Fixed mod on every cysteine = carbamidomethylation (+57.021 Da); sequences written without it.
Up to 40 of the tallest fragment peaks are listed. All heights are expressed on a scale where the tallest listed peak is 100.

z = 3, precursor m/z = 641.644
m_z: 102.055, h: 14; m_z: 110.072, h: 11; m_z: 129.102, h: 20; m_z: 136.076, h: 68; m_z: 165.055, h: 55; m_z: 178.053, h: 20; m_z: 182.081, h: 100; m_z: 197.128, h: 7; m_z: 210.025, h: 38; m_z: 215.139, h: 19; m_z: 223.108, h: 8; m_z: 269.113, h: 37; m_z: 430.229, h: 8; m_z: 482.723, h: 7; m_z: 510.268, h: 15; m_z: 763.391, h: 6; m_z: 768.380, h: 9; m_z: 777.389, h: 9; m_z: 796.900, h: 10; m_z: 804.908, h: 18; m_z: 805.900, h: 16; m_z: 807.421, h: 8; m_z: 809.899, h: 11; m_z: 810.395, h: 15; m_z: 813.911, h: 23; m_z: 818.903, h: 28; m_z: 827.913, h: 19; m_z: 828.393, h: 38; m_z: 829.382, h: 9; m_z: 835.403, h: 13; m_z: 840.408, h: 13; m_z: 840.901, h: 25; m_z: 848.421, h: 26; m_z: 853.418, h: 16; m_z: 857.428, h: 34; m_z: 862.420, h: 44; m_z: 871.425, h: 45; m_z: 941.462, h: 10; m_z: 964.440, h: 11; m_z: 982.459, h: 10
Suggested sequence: ELERPGGNEITRGGSTSY (90%)
Modifications: none
Share of listed intensity explained: 60%
Cleavages seen: 7 of 17
Protein's organism: Homo sapiens
Cleavage: one end was not made by the enzyme
Explained peaks: 182.081 = y(1)+; 269.113 = y(2)+; 828.393 = y(8)+; 941.462 = y(9)+; 840.901 = y(16)++; 853.418 = b(8)+; 982.459 = b(9)+; 777.389 = b(15)++; 827.913 = b(16)++; 871.425 = b(17)++; 510.268 = b(4)-H2O+; 835.403 = b(8)-H2O+; 964.440 = b(9)-H2O+; 482.723 = b(9)-H2O++; 768.380 = b(15)-H2O++; 818.903 = b(16)-H2O++; 862.420 = b(17)-H2O++; 102.055 = a(1)+; 215.139 = a(2)+; 136.076 = imm(Y)

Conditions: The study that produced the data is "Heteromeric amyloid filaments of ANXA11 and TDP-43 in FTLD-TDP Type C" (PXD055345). This sample is of Homo sapiens origin. Experimental condition: material: prefrontal cortex, sarkosyl-insoluble filament extract; clinical group: FTLD-TDP type C; extract: sarkosyl-insoluble, chymotrypsin digest; fraction: 2. Cleaved with chymotrypsin. Peptides were fragmented with HCD and the spectra were recorded on Q Exactive Plus.